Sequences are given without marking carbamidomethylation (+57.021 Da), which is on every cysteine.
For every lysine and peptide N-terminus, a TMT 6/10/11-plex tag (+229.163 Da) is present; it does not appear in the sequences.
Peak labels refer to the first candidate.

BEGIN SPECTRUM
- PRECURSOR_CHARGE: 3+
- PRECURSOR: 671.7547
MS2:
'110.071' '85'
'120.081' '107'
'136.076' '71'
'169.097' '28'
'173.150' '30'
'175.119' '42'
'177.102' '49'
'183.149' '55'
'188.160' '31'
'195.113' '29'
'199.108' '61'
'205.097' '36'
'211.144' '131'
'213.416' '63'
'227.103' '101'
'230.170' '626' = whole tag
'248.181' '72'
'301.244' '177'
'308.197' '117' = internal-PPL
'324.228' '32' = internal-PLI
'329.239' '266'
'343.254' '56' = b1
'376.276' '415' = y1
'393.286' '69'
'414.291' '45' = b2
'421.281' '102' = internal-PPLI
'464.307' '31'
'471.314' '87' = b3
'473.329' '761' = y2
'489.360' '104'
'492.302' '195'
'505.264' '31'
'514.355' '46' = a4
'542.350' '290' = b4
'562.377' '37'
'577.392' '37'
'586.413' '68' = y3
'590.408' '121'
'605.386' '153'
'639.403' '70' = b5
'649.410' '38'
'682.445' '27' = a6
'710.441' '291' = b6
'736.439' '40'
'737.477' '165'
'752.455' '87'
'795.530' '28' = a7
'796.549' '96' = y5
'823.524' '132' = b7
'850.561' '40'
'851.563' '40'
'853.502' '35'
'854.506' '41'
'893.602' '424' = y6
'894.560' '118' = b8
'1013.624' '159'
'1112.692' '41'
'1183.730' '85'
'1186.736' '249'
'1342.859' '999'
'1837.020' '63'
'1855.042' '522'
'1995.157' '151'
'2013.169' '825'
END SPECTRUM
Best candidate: LAGAPALAPEPPLIPK (very strong, 99%)
Modified residues: only the fixed ones; Calculated monoisotopic mass: 2012.2440 Da; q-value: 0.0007; Neutral mass: 2012.242 Da

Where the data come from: The sample comes from Homo sapiens. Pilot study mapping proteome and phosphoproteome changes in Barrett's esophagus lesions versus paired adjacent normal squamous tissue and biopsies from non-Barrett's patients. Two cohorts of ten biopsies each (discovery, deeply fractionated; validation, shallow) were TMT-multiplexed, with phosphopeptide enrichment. Sample details: material: esophageal biopsy; multiplexed: Barrett's esophagus, paired adjacent normal and non-Barrett's control biopsies. The digesting enzyme was trypsin. The instrument in this experiment was Q Exactive HF-X. Fragment peaks have been charge-reduced to 1+ wherever their charge could be determined.